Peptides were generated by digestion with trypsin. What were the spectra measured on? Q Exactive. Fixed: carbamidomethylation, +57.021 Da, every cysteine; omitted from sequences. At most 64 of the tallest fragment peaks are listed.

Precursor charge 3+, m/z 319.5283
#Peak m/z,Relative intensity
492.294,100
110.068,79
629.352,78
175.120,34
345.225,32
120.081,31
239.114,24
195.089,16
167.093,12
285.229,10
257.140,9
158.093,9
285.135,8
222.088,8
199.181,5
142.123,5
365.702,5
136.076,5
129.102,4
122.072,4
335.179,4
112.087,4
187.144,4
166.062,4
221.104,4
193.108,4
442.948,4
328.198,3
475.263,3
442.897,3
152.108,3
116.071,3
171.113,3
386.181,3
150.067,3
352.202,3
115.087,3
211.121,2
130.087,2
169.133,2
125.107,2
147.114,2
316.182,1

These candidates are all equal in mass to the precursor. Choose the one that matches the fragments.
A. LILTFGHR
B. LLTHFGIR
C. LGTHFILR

LLTHFGIR, option B. Counting the matched b and y ions gives 2 for A, 5 for B and 2 for C.

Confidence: confident
Annotation:
492.294 → y4
629.352 → y5
175.120 → y1
345.225 → y3
120.081 → Imm-F
239.114 → internal TH
257.140 → internal HF-CO
158.093 → y1-NH3
285.135 → internal HF
199.181 → a2
365.702 → y6++
112.087 → Imm-R-NH3
221.104 → internal TH-H2O
328.198 → y3-NH3
475.263 → y4-NH3
171.113 → internal GI
386.181 → internal THF
211.121 → internal TH-CO